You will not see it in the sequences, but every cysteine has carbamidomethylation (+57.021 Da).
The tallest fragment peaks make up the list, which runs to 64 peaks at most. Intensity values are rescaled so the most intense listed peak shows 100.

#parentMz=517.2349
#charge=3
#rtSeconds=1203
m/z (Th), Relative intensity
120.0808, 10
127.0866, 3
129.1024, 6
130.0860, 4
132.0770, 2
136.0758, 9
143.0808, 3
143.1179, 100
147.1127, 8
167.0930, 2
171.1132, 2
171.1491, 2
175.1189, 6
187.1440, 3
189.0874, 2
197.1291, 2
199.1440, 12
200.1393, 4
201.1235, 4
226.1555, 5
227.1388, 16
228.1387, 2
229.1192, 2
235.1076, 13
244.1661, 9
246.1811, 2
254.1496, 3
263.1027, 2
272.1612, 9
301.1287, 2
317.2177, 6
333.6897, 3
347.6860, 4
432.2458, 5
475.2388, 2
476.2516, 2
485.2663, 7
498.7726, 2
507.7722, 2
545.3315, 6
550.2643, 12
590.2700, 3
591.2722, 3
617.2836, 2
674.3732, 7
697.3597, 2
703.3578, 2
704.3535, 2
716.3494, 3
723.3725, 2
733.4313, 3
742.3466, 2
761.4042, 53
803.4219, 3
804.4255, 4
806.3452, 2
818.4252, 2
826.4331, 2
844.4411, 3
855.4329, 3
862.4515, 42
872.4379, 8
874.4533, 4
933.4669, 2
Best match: DFSTPTDM(ox)VEHVR
Reliability: low, 50%
Alternatives: something else [low, 50%]
Peak identities: 120.0808 (imm. F); 175.1189 (y1); 235.1076 (a2); 263.1027 (b2); 550.2643 (y9++)

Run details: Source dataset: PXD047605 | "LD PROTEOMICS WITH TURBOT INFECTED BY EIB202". Organism(s): Scophthalmus maximus. Recorded for this sample: material: liver lipid droplets; time: 48 hours post-injection; treatment: PBS injection (control). The digestion used trypsin. The mass spectrometer used was Q Exactive HF, with HCD as the fragmentation method.